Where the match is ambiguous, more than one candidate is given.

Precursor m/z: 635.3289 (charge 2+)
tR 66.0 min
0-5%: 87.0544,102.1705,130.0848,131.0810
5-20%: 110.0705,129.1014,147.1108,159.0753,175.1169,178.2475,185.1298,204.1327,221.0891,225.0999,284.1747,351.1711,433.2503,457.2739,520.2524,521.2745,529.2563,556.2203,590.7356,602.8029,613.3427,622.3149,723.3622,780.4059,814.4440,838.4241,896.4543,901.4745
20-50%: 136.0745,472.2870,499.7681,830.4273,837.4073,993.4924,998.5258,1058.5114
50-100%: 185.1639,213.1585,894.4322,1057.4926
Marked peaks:
147.1108: y1
204.1327: y2
351.1711: y3
521.2745: y5
622.3149: y6
723.3622: y7
780.4059: y8
837.4073: y9
894.4322: y10
1057.4926: y11
529.2563: y11++
213.1585: b2
433.2503: b4
129.1014: y1-H2O
130.0848: y1-NH3
457.2739: y5-CH4SO
830.4273: y10-CH4SO
993.4924: y11-CH4SO
520.2524: y11-H2O++
901.4745: b10-H2O
185.1639: a2
131.0810: GT-CO internal
159.0753: GT internal
221.0891: YG internal
136.0745: immonium Y
Putative IDs:
- LVYGGGTTGLM(ox)GK (99%)
Calculated monoisotopic mass: 1268.6435 Da
Precursor error: -0.2 ppm
Matched intensity: 70%
Residues whose order the peaks leave open: L1-V2, G9-L10

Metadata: Recorded for this sample: organism: Saccharomyces cerevisiae. The digesting enzyme was trypsin. The spectra were recorded with HCD fragmentation.